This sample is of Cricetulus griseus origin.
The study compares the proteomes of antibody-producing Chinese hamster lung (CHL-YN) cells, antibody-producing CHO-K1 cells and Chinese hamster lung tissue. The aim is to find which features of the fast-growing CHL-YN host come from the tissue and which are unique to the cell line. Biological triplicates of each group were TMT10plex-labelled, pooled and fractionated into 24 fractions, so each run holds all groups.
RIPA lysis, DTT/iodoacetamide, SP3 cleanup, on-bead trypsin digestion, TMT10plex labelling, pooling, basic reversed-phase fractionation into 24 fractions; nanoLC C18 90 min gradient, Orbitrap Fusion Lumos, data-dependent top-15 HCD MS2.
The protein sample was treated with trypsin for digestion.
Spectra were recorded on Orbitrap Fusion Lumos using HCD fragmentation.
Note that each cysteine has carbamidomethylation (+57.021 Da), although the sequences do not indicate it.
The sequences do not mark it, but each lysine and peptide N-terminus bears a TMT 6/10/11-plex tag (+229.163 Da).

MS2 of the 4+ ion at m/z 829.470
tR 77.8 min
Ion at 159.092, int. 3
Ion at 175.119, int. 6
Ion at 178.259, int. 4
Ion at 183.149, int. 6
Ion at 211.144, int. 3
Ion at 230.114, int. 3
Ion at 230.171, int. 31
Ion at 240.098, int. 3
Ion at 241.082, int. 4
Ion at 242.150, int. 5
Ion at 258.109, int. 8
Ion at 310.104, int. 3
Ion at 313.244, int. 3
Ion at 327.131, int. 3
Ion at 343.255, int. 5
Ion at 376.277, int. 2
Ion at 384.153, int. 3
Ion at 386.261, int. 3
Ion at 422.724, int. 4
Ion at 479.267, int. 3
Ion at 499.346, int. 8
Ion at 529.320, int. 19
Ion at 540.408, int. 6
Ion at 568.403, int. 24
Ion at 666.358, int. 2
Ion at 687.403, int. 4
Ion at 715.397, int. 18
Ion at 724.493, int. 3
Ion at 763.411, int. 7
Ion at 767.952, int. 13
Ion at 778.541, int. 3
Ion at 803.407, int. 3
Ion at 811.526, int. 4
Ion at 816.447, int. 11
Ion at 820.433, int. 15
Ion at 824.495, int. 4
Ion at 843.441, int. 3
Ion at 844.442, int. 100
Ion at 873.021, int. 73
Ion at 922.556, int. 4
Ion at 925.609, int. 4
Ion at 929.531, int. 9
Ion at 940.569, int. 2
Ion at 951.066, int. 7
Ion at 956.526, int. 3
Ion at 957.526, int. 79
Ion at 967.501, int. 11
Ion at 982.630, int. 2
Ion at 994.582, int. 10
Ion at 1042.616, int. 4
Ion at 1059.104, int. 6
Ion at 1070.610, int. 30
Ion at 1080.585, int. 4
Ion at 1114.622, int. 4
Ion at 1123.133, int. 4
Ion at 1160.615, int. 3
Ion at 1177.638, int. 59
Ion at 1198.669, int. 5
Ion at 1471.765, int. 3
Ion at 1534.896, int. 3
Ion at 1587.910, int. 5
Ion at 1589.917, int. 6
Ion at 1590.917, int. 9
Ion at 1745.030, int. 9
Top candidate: IGEWELIQESGVPLKPLFGPGYTGIR
Probability correct: 99%
Elemental formula: C150[13C]8H246N34[15N]2O41
Calculated monoisotopic mass: 3313.8480 Da
Matched intensity: 88%
Backbone bonds with an ion: 20 of 25
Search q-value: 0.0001
Protein: Ubiquitin carboxyl-terminal hydrolase (Usp5, A0A8C2QCW6)
Taxon: Cricetulus griseus
Measured neutral mass: 3313.851 Da
Residues the ladder does not order: G2-E3, G21-I25
Ion assignments:
159.092 → imm W
175.119 → y1
183.149 → int(PL-CO)
211.144 → int(PL)
230.114 → int(QE-CO)
230.171 → cleaved tag
240.098 → int(QE-H2O)
242.150 → int(IQ)
258.109 → int(QE)
343.255 → b1
529.320 → b3
568.403 → int(PLK)
666.358 → y6
687.403 → a4
715.397 → b4
763.411 → y7
767.952 → y12 2+
778.541 → int(PLKPL)
803.407 → y8-NH3
816.447 → a5
820.433 → y8
824.495 → y13 2+
844.442 → b5
873.021 → y14 2+
922.556 → y15 2+
925.609 → int(PLKPLF)
929.531 → a6
951.066 → y16 2+
957.526 → b6
967.501 → y9
994.582 → y17 2+
1042.616 → a7
1059.104 → y18 2+
1070.610 → b7
1080.585 → y10
1114.622 → y19-NH3 2+
1123.133 → y19 2+
1160.615 → y11-NH3
1177.638 → y11
1198.669 → b8
1471.765 → b11
1534.896 → y12
1745.030 → y14